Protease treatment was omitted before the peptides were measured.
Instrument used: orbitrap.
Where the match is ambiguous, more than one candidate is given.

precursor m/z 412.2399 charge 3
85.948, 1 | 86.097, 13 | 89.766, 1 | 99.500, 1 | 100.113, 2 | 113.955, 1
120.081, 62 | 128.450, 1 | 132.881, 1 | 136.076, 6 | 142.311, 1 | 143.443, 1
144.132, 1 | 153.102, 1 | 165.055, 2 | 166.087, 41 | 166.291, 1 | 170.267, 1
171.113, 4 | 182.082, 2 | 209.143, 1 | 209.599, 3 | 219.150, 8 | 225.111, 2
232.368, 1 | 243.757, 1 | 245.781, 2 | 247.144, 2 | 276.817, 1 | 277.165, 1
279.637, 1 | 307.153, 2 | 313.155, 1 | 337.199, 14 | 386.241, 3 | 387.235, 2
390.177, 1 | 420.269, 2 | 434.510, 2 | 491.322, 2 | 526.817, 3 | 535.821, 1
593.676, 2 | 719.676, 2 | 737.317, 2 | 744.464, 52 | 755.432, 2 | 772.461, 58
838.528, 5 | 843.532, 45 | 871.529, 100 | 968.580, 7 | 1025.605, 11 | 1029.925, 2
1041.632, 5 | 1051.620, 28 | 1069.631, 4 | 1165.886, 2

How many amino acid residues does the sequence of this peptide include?
Length: 10 residues.

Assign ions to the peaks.
166.087 (y1); 337.199 (b5^2+); 772.461 (b6); 871.529 (b7); 968.580 (b8); 1069.631 (b9); 755.432 (b6-17); 1051.620 (b9-18); 744.464 (a6); 843.532 (a7); 1041.632 (a9); 219.150 (FV-28 internal); 247.144 (FV internal); 120.081 (immonium F)

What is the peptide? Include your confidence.
RRFVNVVPTF (confidence 0.99)

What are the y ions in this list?
y1.

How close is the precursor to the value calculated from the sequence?
The calculated m/z is 412.2400, so the error is -0.3 ppm.

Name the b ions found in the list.
b5, b6, b7, b8 and b9.

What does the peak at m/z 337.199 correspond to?
That's b5^2+ at m/z 337.199, in other words the first 5 residues (RRFVN), charge 2+.